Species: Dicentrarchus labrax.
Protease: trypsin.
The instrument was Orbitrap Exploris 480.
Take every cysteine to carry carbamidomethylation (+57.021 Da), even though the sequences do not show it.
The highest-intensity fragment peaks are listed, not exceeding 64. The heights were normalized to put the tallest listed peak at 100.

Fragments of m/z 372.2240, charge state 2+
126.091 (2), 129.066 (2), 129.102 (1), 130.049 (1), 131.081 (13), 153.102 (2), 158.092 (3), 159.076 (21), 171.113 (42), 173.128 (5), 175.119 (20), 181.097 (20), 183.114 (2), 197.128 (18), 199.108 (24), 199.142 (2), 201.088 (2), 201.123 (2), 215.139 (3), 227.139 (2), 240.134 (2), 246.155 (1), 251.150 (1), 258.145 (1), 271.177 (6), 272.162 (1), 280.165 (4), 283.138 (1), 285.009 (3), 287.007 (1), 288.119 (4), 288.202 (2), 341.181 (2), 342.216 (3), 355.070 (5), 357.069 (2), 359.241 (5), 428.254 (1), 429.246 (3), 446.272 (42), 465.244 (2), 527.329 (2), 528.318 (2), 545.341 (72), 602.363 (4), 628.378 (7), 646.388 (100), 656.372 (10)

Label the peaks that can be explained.
ion	m/z
y(1) +R	175.119
y(2) +L	288.202
y(3) +A	359.241
y(4) +S	446.272
y(5) +V	545.341
y(6) +T	646.388
b(2) +PT	199.108
y(1)-NH3	158.092
y(2)-NH3	271.177
y(3)-NH3	342.216
y(4)-NH3	429.246
y(5)-H2O	527.329
y(5)-NH3	528.318
y(6)-H2O	628.378
b(2)-H2O	181.097
b(3)-H2O	280.165
a(2)	171.113
SA-CO internal	131.081
SA internal	159.076
TV-CO internal	173.128
TV-H2O internal	183.114
TV internal	201.123
VSA-H2O internal	240.134
VSA internal	258.145
SAL internal	272.162

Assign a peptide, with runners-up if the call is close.
PTVSALR [almost certain, 99%]

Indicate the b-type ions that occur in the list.
b2.

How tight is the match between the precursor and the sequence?
Expected m/z 372.2241; deviation -0.4 ppm.

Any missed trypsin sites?
No, none.